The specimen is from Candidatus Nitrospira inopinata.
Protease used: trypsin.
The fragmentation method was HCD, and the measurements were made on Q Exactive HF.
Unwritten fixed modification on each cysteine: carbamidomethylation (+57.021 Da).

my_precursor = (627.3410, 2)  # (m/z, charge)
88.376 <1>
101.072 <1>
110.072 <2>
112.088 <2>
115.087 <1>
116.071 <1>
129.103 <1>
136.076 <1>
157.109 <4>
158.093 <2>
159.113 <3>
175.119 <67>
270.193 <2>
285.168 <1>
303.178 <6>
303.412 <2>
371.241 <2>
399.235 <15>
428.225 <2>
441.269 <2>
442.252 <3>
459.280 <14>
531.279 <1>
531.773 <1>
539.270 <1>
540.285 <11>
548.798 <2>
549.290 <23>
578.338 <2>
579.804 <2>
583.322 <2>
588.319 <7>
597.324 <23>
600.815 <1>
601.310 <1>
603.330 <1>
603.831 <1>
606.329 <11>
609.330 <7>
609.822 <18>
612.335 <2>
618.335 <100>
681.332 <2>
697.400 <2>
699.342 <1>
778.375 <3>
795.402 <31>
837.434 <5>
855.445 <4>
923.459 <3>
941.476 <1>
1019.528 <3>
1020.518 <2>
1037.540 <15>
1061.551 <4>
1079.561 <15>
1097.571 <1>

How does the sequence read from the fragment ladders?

With m/z 627.3410 and charge 2+, the precursor has a neutral mass of 1252.667 Da.

y series | from C-terminus | start H2O + H+ (19.018):
y1 175.119: +156.101 = R
y3 459.280: +284.161 = perhaps Q + R (order unknown)
y ion 855.445: +396.165 = an open gap
y ion 1097.571: +242.126 = perhaps E + L/I, or K + N (order unknown)
How far from the last y ion to MH+? 156.10 = R

With a proton (1.007) as the starting point, the b ladder from the N-terminus reads:
b2 270.193: +269.186 = perhaps L/I + R (order unknown)
b3 399.235: +129.042 = E
b5 583.322: +184.087 = perhaps P + S (order unknown)
b7 795.402: +212.080 = perhaps D + P (order unknown)
b8 923.459: +128.057 = Q
b9 1079.561: +156.102 = R
Between the last b ion and the whole peptide (MH+ - H2O): 156.10 = R

Given the precursor mass, the b ion at 270.193 and the y ion at 1097.571 break bonds that are 113.08 apart: L/I

Partial sequence: RLE<184.087><212.080>QRR. Mass does not tell L from I, so L stands for either.

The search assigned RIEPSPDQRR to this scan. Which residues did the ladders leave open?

Gap 184.087 -> PS (184.085)
Gap 212.080 -> PD (212.080)
Peptide mass: 1252.664 Da (calculated).

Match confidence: 99%
Peak assignments:
precursor-H2O++	618.335
y1	175.119
b7	795.402
y9++	549.290
b9	1079.561
b3	399.235
y3	459.280
b9++	540.285
y7-H2O	837.434
y1-H2O	157.109
b9-H2O	1061.551
y7	855.445
b7-NH3	778.375
b8	923.459
y3-NH3	442.252
y7++	428.225
R-NH3 immonium	112.088
a3	371.241
y3-H2O	441.269
y1-NH3	158.093
internal PSPDQR	681.332
b5	583.322
b2	270.193
b9-NH3++	531.773
b9-H2O++	531.279
internal QR	285.168
y9	1097.571
Q immonium	101.072